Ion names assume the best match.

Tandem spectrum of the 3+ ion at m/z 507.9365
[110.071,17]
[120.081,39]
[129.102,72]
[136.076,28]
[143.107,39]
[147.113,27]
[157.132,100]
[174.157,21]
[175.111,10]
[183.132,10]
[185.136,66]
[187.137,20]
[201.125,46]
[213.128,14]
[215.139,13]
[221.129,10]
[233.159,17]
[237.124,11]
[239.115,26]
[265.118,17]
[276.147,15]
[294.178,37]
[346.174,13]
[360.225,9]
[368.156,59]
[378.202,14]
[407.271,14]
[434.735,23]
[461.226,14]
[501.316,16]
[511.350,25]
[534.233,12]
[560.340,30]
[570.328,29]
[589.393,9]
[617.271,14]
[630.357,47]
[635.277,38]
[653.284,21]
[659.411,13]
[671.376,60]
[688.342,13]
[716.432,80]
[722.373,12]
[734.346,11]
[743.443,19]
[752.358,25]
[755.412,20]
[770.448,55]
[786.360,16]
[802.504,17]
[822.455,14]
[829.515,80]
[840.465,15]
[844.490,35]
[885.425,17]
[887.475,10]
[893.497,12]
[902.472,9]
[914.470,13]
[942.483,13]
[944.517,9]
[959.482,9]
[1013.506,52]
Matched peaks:
147.113  y1 +K
294.178  y2 +F
407.271  y3 +L
570.328  y4 +Y
671.376  y5 +T
770.448  y6 +V
239.115  b2 +TH
368.156  b3 +E
653.284  b6 +PST
752.358  b7 +V
688.342  b12++
129.102  y1-H2O
534.233  b5-H2O
635.277  b6-H2O
734.346  b7-H2O
378.202  internal-TYL
110.071  immonium H
120.081  immonium F
136.076  immonium Y
Call: THEPSTVVTYLFK (confidence 99%)
Modified residues: none; Precursor error: +0.1 ppm; Share of listed intensity explained: 36%; Cleavages seen: 9 of 12; Stretches of unproven order: T1-H2, P4-T6

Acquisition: The proteins were cleaved with trypsin.